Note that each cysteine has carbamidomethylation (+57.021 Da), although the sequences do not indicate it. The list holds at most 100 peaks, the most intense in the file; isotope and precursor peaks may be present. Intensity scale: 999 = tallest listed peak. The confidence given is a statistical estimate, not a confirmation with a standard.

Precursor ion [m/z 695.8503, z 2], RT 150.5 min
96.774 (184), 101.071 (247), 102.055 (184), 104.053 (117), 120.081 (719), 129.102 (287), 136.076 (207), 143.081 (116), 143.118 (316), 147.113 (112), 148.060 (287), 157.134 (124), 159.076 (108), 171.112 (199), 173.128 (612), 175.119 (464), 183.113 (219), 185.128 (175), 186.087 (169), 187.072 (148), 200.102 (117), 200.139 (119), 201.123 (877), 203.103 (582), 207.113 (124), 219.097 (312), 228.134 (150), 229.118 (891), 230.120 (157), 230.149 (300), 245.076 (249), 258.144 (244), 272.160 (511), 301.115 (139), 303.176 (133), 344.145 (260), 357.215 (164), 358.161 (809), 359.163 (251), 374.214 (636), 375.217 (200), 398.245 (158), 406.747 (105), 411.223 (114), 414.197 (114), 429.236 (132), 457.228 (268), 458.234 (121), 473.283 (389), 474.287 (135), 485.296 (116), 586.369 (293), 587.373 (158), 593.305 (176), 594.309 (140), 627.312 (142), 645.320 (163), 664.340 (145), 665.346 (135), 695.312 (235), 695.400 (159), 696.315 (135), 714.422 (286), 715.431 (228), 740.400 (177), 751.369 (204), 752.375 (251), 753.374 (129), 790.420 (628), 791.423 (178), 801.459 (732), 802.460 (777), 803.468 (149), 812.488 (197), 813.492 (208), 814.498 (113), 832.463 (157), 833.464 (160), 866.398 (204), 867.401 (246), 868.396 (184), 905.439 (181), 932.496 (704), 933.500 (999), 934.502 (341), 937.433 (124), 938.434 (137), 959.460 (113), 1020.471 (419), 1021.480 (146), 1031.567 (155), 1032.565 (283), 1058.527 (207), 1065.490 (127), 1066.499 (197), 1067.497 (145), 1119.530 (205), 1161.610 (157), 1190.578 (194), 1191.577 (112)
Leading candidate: SIAVDDPANVFSR
Confidence: secure, 99%
Modified residues: none
Molecular formula: C60H95N17O21
Theoretical neutral mass: 1389.6888 Da
Error: -2.0 ppm
Matched intensity: 23%
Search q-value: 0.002
Observed mass: 1389.686 Da
Residues whose order the peaks leave open: S1-I2, P7-S12
Identified fragments:
* 120.081 = Imm-F
* 173.128 = a(2)
* 175.119 = y(1)
* 183.113 = b(2)-H2O
* 201.123 = b(2)
* 272.160 = b(3)
* 751.369 = b(8)-H2O
* 790.420 = y(7)
* 791.423 = y(7) iso1
* 866.398 = b(9)-NH3
* 905.439 = y(8)
* 1020.471 = y(9)
* 1021.480 = y(9) iso1
* 1119.530 = y(10)
* 1190.578 = y(11)
* 1191.577 = y(11) iso1

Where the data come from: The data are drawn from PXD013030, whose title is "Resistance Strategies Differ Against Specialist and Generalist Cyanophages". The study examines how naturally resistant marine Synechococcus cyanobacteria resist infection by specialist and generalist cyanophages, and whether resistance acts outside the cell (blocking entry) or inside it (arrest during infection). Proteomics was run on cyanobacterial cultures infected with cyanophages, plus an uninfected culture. Experimental condition: organism: Synechococcus; treatment: cyanophage infection. Digestion: trypsin. Fragment spectra were generated by HCD and measured on Q Exactive.